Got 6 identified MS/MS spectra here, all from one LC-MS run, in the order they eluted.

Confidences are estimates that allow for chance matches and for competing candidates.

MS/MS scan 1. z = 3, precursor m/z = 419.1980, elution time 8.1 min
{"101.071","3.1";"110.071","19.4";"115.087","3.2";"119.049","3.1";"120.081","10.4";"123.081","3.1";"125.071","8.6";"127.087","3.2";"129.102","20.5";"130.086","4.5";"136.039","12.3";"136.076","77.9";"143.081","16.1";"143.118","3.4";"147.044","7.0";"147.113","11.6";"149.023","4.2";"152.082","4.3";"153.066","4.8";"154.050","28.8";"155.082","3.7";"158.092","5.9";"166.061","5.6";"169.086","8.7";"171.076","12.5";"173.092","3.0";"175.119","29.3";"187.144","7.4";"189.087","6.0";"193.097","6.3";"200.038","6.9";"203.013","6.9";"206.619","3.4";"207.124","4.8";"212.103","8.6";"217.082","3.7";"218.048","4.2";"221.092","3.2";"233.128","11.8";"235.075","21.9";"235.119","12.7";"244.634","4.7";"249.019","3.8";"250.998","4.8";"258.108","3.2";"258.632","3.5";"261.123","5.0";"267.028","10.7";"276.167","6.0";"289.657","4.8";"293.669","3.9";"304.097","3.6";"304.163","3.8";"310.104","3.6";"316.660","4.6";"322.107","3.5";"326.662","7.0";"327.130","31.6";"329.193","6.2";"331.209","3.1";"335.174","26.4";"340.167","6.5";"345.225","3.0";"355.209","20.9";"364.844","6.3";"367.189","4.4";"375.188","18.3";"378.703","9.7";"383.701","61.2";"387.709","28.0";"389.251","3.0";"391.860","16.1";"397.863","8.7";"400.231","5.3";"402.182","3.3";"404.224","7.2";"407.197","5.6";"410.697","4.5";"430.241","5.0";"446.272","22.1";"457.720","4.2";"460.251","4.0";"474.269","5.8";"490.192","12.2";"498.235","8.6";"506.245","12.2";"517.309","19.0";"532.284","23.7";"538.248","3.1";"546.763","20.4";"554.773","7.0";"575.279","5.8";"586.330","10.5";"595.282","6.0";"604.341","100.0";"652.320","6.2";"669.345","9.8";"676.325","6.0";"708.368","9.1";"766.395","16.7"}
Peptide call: M[+15.9949]PPTHTDEGVR, probability 90%
Annotated peaks: 175.119 (y1), 110.071 (immonium H), 506.245 (y9(2+)), 397.863 (prec-CH4SO(3+)), 554.773 (y10(2+)), 676.325 (y6), 158.092 (y1-NH3), 575.279 (y5), 407.197 (y7(2+)), 457.720 (y8(2+)), 460.251 (y4), 331.209 (y3)

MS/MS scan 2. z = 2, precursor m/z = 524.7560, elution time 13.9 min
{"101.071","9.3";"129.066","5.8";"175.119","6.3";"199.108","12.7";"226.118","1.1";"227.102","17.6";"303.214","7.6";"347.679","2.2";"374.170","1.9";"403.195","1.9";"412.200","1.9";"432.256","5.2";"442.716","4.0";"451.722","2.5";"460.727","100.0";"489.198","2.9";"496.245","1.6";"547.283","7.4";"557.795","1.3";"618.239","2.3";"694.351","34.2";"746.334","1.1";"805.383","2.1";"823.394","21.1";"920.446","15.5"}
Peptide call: GAPEFDEKR, probability 99%
Annotated peaks: 460.727 (y7(2+)), 694.351 (y5), 823.394 (y6), 227.102 (internal-PE), 920.446 (y7), 199.108 (internal-PE-CO), 101.071 (a2), 303.214 (y2), 547.283 (y4), 175.119 (y1), 129.066 (b2), 432.256 (y3), 489.198 (internal-PEFD), 451.722 (y7-H2O(2+)), 618.239 (internal-PEFDE), 347.679 (y5(2+)), 805.383 (y6-H2O), 412.200 (y6(2+)), 374.170 (internal-PEF), 403.195 (y6-H2O(2+)), 496.245 (y8(2+)), 226.118 (b3), 746.334 (internal-PEFDEK)

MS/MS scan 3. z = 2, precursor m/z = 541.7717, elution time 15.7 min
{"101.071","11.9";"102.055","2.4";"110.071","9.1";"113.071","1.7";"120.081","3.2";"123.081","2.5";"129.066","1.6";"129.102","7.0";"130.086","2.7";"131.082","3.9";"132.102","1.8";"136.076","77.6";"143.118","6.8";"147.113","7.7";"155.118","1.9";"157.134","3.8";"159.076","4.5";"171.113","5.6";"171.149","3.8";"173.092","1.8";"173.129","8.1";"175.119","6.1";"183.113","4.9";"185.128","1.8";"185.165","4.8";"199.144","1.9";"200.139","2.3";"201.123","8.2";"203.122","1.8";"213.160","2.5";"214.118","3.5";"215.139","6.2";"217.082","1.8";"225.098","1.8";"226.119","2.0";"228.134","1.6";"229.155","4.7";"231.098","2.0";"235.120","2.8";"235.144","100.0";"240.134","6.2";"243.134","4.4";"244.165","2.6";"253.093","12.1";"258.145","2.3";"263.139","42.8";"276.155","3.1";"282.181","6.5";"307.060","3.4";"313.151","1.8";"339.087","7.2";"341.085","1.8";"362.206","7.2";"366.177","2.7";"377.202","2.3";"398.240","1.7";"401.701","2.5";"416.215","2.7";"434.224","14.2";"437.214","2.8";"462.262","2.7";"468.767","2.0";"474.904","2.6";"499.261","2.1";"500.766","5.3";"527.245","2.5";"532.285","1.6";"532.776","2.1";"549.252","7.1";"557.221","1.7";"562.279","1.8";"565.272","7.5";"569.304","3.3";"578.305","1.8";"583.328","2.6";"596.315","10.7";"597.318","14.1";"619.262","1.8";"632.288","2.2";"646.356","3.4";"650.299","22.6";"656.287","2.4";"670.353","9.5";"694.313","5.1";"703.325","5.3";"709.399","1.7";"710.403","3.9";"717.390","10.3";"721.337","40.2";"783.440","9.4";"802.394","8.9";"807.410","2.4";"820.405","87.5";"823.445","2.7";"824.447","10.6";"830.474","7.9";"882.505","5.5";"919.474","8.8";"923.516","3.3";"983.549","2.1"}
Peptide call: YVVATDGTEK, probability 99%
Annotated peaks: 235.144 (a2), 820.405 (y8), 136.076 (immonium Y), 263.139 (b2), 721.337 (y7), 650.299 (y6), 434.224 (y4), 802.394 (y8-H2O), 919.474 (y9), 147.113 (y1), 362.206 (b3), 549.252 (y5), 129.102 (y1-H2O), 143.118 (internal-VA-CO), 171.113 (internal-VA), 703.325 (y7-H2O), 159.076 (internal-GT), 131.082 (internal-GT-CO), 171.149 (internal-VV-CO), 276.155 (y2), 130.086 (y1-NH3), 416.215 (y4-H2O), 401.701 (y8-H2O(2+)), 102.055 (immonium E), 258.145 (y2-H2O), 377.202 (y3), 632.288 (y6-H2O), 231.098 (internal-TE), 199.144 (internal-VV), 217.082 (internal-TD), 173.092 (internal-AT)
Another precursor seems to contribute: VTVLTSTHPK [z=2] - 201.123 (b2), 244.165 (y2), 569.304 (y5), 670.353 (y6), 783.440 (y7), 882.505 (y8), 983.549 (y9)

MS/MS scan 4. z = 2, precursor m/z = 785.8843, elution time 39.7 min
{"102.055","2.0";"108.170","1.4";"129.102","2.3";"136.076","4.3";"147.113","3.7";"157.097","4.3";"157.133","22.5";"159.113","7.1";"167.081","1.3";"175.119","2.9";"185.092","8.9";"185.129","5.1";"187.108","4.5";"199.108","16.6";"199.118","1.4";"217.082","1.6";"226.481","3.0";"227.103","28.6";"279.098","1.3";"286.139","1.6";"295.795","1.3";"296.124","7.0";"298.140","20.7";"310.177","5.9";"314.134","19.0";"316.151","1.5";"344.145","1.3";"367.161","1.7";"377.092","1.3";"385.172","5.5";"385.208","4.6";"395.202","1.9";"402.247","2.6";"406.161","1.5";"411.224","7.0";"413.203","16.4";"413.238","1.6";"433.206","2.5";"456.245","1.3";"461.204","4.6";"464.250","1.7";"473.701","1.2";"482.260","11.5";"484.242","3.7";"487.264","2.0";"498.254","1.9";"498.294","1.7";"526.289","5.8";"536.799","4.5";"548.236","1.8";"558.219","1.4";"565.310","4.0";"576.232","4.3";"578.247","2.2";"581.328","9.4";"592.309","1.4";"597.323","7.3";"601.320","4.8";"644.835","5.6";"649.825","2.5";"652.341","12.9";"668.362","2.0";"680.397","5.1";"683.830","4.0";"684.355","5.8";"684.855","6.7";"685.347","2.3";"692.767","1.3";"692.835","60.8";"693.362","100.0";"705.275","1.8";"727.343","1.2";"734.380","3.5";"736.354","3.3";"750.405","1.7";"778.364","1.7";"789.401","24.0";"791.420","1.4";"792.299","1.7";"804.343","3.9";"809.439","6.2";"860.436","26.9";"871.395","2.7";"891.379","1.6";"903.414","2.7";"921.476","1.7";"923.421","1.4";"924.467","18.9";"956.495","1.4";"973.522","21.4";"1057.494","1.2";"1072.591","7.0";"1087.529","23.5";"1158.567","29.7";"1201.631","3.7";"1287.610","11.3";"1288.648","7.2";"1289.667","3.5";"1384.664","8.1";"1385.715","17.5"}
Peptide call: VSPEAYDEVVATYK, probability 99%
Annotated peaks: 692.835 (y12(2+)), 1158.567 (y10), 1087.529 (y9), 298.140 (internal-PEA), 314.134 (internal-SPE), 924.467 (y8), 413.203 (b4), 482.260 (y4), 1287.610 (y11), 581.328 (y5), 1384.664 (y12), 159.113 (a2), 411.224 (y3), 296.124 (internal-SPE-H2O), 809.439 (y7), 310.177 (y2), 385.172 (internal-SPEA), 680.397 (y6), 385.208 (a4), 461.204 (internal-PEAY), 187.108 (b2), 576.232 (internal-PEAYD), 136.076 (immonium Y), 683.830 (y12-H2O(2+)), 147.113 (y1), 484.242 (b5), 736.354 (y13(2+)), 129.102 (y1-H2O), 102.055 (immonium E), 705.275 (internal-PEAYDE), 464.250 (y4-H2O), 891.379 (b8), 344.145 (internal-DEV), 456.245 (a5), 727.343 (y13-H2O(2+))

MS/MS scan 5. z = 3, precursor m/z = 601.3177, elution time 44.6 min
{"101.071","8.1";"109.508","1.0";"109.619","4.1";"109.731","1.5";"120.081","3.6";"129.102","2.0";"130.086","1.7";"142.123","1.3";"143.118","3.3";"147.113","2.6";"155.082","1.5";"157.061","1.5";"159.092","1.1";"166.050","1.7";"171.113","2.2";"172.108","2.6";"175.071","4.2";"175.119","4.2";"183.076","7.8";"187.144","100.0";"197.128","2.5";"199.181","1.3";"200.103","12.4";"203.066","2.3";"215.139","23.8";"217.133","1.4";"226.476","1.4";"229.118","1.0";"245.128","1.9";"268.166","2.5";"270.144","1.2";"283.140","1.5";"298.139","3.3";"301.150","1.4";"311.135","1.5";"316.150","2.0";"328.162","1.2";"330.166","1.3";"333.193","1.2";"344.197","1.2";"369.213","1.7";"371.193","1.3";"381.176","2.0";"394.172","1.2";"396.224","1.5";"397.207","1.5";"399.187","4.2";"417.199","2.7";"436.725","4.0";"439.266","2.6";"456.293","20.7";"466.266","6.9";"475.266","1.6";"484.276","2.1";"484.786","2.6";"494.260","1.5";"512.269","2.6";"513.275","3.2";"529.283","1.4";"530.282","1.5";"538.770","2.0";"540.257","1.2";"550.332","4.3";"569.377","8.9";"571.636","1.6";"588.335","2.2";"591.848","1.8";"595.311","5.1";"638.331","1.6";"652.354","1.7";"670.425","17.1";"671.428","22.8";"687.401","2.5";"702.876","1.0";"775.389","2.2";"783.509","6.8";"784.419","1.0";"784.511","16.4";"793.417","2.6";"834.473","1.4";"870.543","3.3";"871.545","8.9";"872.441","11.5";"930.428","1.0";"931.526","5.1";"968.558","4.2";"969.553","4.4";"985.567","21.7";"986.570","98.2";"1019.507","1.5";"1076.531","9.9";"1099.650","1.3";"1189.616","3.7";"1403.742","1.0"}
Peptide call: AQQATLLGFPHYAAWK, probability 90%
Annotated peaks: 200.103 (b2), 872.441 (y7), 1076.531 (y9), 101.071 (immonium Q), 183.076 (b2-NH3), 595.311 (y10(2+)), 436.725 (y7(2+)), 1189.616 (y10), 120.081 (immonium F), 793.417 (y14-NH3(2+)), 172.108 (a2), 147.113 (y1), 775.389 (y6), 538.770 (y9(2+)), 129.102 (y1-H2O), 130.086 (y1-NH3), 638.331 (y5), 475.266 (y4), 1019.507 (y8), 311.135 (b3-NH3), 328.162 (b3), 333.193 (y2), 159.092 (immonium W), 1403.742 (y12)

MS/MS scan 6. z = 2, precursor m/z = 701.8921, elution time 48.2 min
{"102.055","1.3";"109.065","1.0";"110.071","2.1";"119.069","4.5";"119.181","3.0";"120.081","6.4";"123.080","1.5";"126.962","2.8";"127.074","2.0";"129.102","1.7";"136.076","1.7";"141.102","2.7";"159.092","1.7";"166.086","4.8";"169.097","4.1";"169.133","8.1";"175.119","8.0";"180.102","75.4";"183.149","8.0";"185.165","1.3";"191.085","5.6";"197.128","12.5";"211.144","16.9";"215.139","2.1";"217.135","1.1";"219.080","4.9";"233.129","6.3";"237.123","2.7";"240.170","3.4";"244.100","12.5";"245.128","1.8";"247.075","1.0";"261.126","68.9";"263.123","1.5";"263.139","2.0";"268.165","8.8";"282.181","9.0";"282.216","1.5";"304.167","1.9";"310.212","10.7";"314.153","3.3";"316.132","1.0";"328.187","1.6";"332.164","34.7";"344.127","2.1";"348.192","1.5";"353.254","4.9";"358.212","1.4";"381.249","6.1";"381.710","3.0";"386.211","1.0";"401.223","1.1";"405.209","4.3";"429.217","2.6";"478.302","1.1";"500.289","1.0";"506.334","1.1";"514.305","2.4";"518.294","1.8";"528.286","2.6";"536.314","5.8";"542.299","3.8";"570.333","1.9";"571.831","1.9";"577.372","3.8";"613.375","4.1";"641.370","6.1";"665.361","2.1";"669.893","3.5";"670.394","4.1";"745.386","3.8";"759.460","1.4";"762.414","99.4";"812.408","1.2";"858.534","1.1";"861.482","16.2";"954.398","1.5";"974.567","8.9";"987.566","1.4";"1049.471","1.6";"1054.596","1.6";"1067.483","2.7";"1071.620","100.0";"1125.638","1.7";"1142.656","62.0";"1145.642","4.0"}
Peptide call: LM[+15.9949]APLVPFITER, probability 99%
Annotated peaks: 1071.620 (y9), 762.414 (y6), 261.126 (b2), 1142.656 (y10), 332.164 (b3), 211.144 (internal-PL), 861.482 (y7), 197.128 (b2-CH4SO), 310.212 (internal-PLV), 282.181 (internal-APL), 974.567 (y8), 268.165 (b3-CH4SO), 183.149 (internal-PL-CO), 175.119 (y1), 120.081 (immonium F), 233.129 (a2), 381.249 (internal-APLV), 641.370 (b6), 536.314 (y9(2+)), 191.085 (internal-M[+15.9949]A-CO), 219.080 (internal-M[+15.9949]A), 405.209 (y3), 613.375 (a6), 169.097 (internal-AP), 670.394 (prec-CH4SO(2+) iso1), 745.386 (y6-NH3), 542.299 (b5), 577.372 (b6-CH4SO), 669.893 (prec-CH4SO(2+)), 314.153 (b3-H2O), 381.710 (y6(2+)), 141.102 (internal-AP-CO), 429.217 (b4), 514.305 (a5), 665.361 (y5), 215.139 (internal-IT), 571.831 (y10(2+)), 245.128 (internal-PF), 518.294 (y4), 1125.638 (y10-NH3), 1054.596 (y9-NH3), 358.212 (internal-PFI), 102.055 (immonium E), 478.302 (b5-CH4SO), 401.223 (a4), 217.135 (internal-PF-CO), 316.132 (internal-M[+15.9949]AP)

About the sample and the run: For digestion, trypsin was used. Instrument: Orbitrap Exploris 480 (fragmentation by HCD).